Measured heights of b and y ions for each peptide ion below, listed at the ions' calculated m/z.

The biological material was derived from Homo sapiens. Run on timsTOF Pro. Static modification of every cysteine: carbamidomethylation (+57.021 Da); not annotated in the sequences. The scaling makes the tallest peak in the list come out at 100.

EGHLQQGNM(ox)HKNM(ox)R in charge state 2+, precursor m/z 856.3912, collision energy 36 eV
{436.197, 69%} "y3"
{701.351, 75%} "y5"
{750.353, 100%} "b7"
{848.387, 73%} "y6"
{864.396, 55%} "b8"
{1011.431, 91%} "b9"
{1276.585, 9%} "b11"

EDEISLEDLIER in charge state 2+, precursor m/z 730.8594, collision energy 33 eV
{245.077, 36%} "b2"
{304.162, 20%} "y2"
{374.119, 100%} "b3"
{417.246, 54%} "y3"
{487.203, 20%} "b4"
{530.330, 24%} "y4"
{574.235, 26%} "b5"
{645.357, 47%} "y5"
{687.320, 17%} "b6"
{774.399, 15%} "y6"
{816.362, 13%} "b7"
{887.483, 43%} "y7"
{931.389, 12%} "b8"
{974.515, 73%} "y8"
{1044.473, 11%} "b9"
{1087.599, 11%} "y9"
{1216.642, 5%} "y10"

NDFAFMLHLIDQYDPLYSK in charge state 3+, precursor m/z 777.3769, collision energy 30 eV
{230.077, 54%} "b2"
{377.146, 28%} "b3"
{448.183, 40%} "b4"
{595.251, 13%} "b5"
{607.345, 75%} "y5"
{677.848, 64%} "y11 2+"
{722.372, 28%} "y6"
{802.920, 47%} "y13 2+"
{839.376, 52%} "b7"
{862.393, 64%} "b14 2+"
{868.440, 100%} "y14 2+"
{885.435, 36%} "y7"
{941.974, 65%} "y15 2+"
{976.435, 11%} "b8"
{977.493, 48%} "y16 2+"
{1013.494, 23%} "y8"
{1051.027, 31%} "y17 2+"
{1128.521, 40%} "y9"

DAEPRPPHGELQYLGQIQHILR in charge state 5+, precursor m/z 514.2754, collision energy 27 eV
{269.677, 71%} "y4 2+"
{390.248, 54%} "y6 2+"
{401.287, 56%} "y3"
{482.788, 84%} "y8 2+"
{538.346, 52%} "y4"
{539.330, 49%} "y9 2+"
{543.752, 60%} "b10 2+"
{569.268, 77%} "b5"
{600.294, 49%} "b11 2+"
{620.862, 59%} "y10 2+"
{664.323, 63%} "b12 2+"
{666.321, 37%} "b6"
{666.405, 44%} "y5"
{745.855, 37%} "b13 2+"
{779.489, 100%} "y6"
{900.432, 20%} "b8"
{907.547, 53%} "y7"
{964.569, 38%} "y8"
{1077.653, 62%} "y9"

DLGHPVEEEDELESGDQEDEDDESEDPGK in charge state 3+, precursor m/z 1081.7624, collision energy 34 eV
{301.187, 51%} "y3"
{416.214, 47%} "y4"
{423.199, 59%} "b4"
{545.257, 65%} "y5"
{619.320, 20%} "b6"
{625.762, 80%} "b11 2+"
{632.289, 37%} "y6"
{682.304, 40%} "b12 2+"
{746.782, 100%} "y13 2+"
{746.826, 75%} "b13 2+"
{761.331, 63%} "y7"
{790.342, 20%} "b14 2+"
{832.806, 36%} "y15 2+"
{876.322, 78%} "y16 2+"
{876.358, 39%} "y8"
{940.395, 94%} "b17 2+"
{1004.916, 58%} "b18 2+"
{1006.448, 31%} "b9"
{1120.428, 34%} "y10"
{1126.951, 37%} "b20 2+"
{1184.465, 39%} "b21 2+"
{1241.978, 42%} "b22 2+"
{1250.517, 28%} "b11"
{1414.537, 49%} "b25 2+"
{1492.644, 32%} "b13"

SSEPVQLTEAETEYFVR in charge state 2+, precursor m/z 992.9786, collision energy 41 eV
{274.187, 86%} "y2"
{401.167, 52%} "b4"
{421.256, 45%} "y3"
{500.235, 100%} "b5"
{584.319, 50%} "y4"
{628.294, 56%} "b6"
{713.362, 90%} "y5"
{741.378, 83%} "b7"
{814.409, 58%} "y6"
{842.425, 86%} "b8"
{943.452, 83%} "y7"
{1014.489, 56%} "y8"
{1042.505, 38%} "b10"
{1143.532, 82%} "y9"
{1244.579, 44%} "y10"
{1357.663, 20%} "y11"

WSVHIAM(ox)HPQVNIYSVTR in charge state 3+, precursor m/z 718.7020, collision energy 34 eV
{274.119, 8%} "b2"
{462.267, 100%} "y4"
{510.246, 89%} "b4"
{588.822, 66%} "y10 2+"
{602.290, 88%} "b10 2+"
{623.330, 85%} "b5"
{625.330, 55%} "y5"
{651.824, 79%} "b11 2+"
{657.352, 50%} "y11 2+"
{738.414, 48%} "y6"
{766.388, 18%} "y13 2+"
{822.930, 71%} "y14 2+"
{852.457, 30%} "y7"
{891.459, 37%} "y15 2+"
{940.994, 66%} "y16 2+"
{951.526, 41%} "y8"
{978.461, 10%} "b8"
{1176.637, 44%} "y10"

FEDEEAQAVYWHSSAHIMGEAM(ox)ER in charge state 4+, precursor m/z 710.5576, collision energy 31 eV
{277.118, 80%} "b2"
{304.162, 63%} "y2"
{392.145, 56%} "b3"
{451.197, 68%} "y3"
{521.188, 39%} "b4"
{545.244, 90%} "y9 2+"
{650.230, 13%} "b5"
{667.795, 74%} "y12 2+"
{708.298, 43%} "y6"
{721.268, 58%} "b6"
{736.324, 80%} "y13 2+"
{839.339, 39%} "y7"
{840.352, 49%} "b14 2+"
{849.326, 40%} "b7"
{910.896, 73%} "y15 2+"
{952.423, 63%} "y8"
{960.430, 61%} "y16 2+"
{995.949, 46%} "y17 2+"
{1059.978, 70%} "y18 2+"
{1247.551, 100%} "y11"

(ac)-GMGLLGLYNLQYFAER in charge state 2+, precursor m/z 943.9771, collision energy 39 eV
{514.269, 76%} "b5"
{684.375, 57%} "b7"
{685.330, 65%} "y5"
{1074.565, 100%} "b10"
{1202.624, 34%} "b11"

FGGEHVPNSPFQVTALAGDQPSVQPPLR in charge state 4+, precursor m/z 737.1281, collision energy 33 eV
{447.264, 100%} "y8 2+"
{463.212, 55%} "b9 2+"
{482.309, 86%} "y4"
{511.293, 54%} "y9 2+"
{511.738, 65%} "b10 2+"
{585.272, 41%} "b11 2+"
{610.367, 35%} "y5"
{627.289, 86%} "b6"
{649.302, 79%} "b12 2+"
{698.836, 41%} "b13 2+"
{709.436, 63%} "y6"
{749.360, 68%} "b14 2+"
{784.878, 48%} "b15 2+"
{796.468, 13%} "y7"
{838.384, 20%} "b8"
{841.420, 30%} "b16 2+"
{893.520, 24%} "y8"
{925.416, 34%} "b9"
{962.963, 23%} "b19 2+"
{1021.579, 40%} "y9"
{1169.537, 19%} "b11"

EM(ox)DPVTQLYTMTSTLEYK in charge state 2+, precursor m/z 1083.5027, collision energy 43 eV
{310.176, 41%} "y2"
{392.112, 64%} "b3"
{588.233, 48%} "b5"
{653.350, 40%} "y5"
{689.281, 100%} "b6"
{740.383, 36%} "y6"
{841.430, 52%} "y7"
{930.424, 43%} "b8"
{972.471, 7%} "y8"
{1073.518, 14%} "y9"
{1093.487, 50%} "b9"
{1236.582, 48%} "y10"
{1349.666, 25%} "y11"
{1426.623, 43%} "b12"
{1477.724, 37%} "y12"